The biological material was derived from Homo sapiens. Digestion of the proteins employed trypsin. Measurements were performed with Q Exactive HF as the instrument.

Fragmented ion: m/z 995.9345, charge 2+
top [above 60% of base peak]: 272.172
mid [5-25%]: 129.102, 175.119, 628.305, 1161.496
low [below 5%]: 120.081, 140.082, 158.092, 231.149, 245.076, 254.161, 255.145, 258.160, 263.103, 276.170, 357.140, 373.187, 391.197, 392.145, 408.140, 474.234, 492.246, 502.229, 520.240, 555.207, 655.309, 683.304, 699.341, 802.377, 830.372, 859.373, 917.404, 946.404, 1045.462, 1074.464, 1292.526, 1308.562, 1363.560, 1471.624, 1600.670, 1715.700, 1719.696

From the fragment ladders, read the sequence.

The precursor's neutral mass is 1989.854 Da, given m/z 995.9345 and charge 2+.

The y-ion series, read from the C-terminus, with a start of 19.018 (water plus a proton):
y1 175.119: +156.101 = R
y2 272.172: +97.053 = P
y4 474.234: +202.062 = possibly A + M, or D + S
y6 628.305: +154.071 = possibly G + P
y7 699.341: +71.036 = A
y8 859.373: +160.032 = C(+57.02)
y9 946.404: +87.031 = S
y10 1074.464: +128.060 = Q
y11 1161.496: +87.032 = S
y12 1308.562: +147.066 = F
y13 1471.624: +163.062 = Y
y14 1600.670: +129.046 = E
y15 1715.700: +115.030 = D
From the last y ion to the whole peptide (MH+): 275.16 = possibly F + K

b series from the N-terminal end, starting value H+ (1.007):
b2 276.170: +275.163 = possibly F + K
b3 391.197: +115.027 = D
b4 520.240: +129.043 = E
b5 683.304: +163.064 = Y
b6 830.372: +147.068 = F
b7 917.404: +87.032 = S
b8 1045.462: +128.058 = Q
b10 1292.526: +247.064 = possibly C(+57.02) + S
b11 1363.560: +71.034 = A
b? 1719.696: +356.136 = a gap, not read here
Subtract the last b ion from the whole peptide (MH+, less water): 253.16 = possibly P + R

Putting the steps together: (275.163 Da)DEYFSQSC[Carbamidomethyl]A(154.071 Da)(202.062 Da)PR. This is not a full sequence.

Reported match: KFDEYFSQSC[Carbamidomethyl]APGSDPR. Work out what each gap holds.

KF accounts for the 275.163 gap (calc. 275.163).
PG accounts for the 154.071 gap (calc. 154.074).
SD accounts for the 202.062 gap (calc. 202.059).
Whole peptide: calculated 1989.853 Da, measured 1989.854.

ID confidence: 0.99
Ion assignments:
175.119 → y1 +R
272.172 → y2 +P
474.234 → y4 +SD
628.305 → y6 +PG
699.341 → y7 +A
859.373 → y8 +C[Carbamidomethyl]
946.404 → y9 +S
1074.464 → y10 +Q
1161.496 → y11 +S
1308.562 → y12 +F
1471.624 → y13 +Y
1600.670 → y14 +E
1715.700 → y15 +D
276.170 → b2 +KF
391.197 → b3 +D
520.240 → b4 +E
683.304 → b5 +Y
830.372 → b6 +F
917.404 → b7 +S
1045.462 → b8 +Q
1292.526 → b10 +SC[Carbamidomethyl]
1363.560 → b11 +A
1719.696 → b15
158.092 → y1-17
254.161 → y2-18
255.145 → y2-17
258.160 → b2-18
373.187 → b3-18
502.229 → b4-18
492.246 → a4
655.309 → a5
802.377 → a6
245.076 → internal-DE
263.103 → internal-FD
357.140 → internal-PGSD
392.145 → internal-FDE
408.140 → internal-DEY
555.207 → internal-FDEY
120.081 → imm. F